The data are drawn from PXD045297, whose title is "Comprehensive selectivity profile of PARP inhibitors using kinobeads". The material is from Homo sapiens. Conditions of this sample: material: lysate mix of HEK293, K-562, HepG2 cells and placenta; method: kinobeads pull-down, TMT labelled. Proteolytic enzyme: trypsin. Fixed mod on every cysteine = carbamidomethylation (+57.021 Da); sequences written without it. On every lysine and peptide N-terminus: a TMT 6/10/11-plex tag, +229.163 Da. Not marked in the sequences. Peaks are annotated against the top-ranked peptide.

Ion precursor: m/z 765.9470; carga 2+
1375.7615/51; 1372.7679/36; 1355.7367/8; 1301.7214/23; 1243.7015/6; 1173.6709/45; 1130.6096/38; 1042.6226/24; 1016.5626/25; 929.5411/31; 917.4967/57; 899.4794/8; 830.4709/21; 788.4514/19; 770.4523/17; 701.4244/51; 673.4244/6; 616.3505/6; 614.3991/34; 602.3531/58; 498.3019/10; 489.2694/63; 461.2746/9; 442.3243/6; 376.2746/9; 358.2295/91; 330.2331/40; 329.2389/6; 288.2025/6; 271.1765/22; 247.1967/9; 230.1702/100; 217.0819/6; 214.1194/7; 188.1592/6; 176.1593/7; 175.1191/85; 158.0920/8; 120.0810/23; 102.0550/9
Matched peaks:
175.1191	y_1 +R
288.2025	y_2 +L
614.3991	y_5 +VNL
830.4709	y_7 +SE
929.5411	y_8 +V
1042.6226	y_9 +L
1173.6709	y_10 +M
358.2295	b_1 +Q
489.2694	b_2 +M
602.3531	b_3 +L
701.4244	b_4 +V
788.4514	b_5 +S
917.4967	b_6 +E
1016.5626	b_7 +V
1130.6096	b_8 +N
1243.7015	b_9 +L
158.0920	y_1-NH3
271.1765	y_2-NH3
498.3019	y_4-NH3
770.4523	b_5-H2O
899.4794	b_6-H2O
330.2331	a_1
461.2746	a_2
673.4244	a_4
214.1194	int VN
217.0819	int SE
102.0550	immonium E
230.1702	intact tag
Proposed peptides:
- QMLVSEVNLLR, probability 99%
Molecular formula: C64[13C]4H120N17[15N]O19S; Theoretical neutral mass: 1529.8802 Da; Mass error: -0.5 ppm; Explained intensity: 82%; Cleavages seen: 10 of 10; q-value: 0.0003; Residues the ladder does not order: none